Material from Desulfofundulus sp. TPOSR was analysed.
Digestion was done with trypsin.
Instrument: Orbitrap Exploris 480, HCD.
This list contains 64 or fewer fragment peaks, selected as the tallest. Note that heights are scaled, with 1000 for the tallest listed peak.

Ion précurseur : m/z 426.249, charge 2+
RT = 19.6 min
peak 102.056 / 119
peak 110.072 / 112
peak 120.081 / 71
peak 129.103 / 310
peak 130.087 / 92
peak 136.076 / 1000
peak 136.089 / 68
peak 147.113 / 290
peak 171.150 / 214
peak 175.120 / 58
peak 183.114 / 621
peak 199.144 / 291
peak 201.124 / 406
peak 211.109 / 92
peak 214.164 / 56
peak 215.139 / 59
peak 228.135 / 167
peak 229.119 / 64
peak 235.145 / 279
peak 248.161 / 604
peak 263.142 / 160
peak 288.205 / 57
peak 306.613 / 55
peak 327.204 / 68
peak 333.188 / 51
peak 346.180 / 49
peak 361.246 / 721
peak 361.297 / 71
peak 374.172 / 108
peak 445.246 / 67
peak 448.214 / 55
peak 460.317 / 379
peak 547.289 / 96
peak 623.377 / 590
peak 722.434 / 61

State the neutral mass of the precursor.
It comes to 850.483 Da, via (m/z − 1.00728) × 2.

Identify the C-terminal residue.
Lysine (K)

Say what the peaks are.
a1 at 102.06, y1-H2O at 129.10, y1-NH3 at 130.09, Imm-Y at 136.08, y1 at 147.11, a2 at 201.12, b2-H2O at 211.11, int LT at 215.14, b2 at 229.12, int VY-CO at 235.15, y2 at 248.16, int VY at 263.14, y3 at 361.25, b3-H2O at 374.17, y4 at 460.32, y5 at 623.38

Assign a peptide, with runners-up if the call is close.
1) EVYVLTK (confidence 0.99)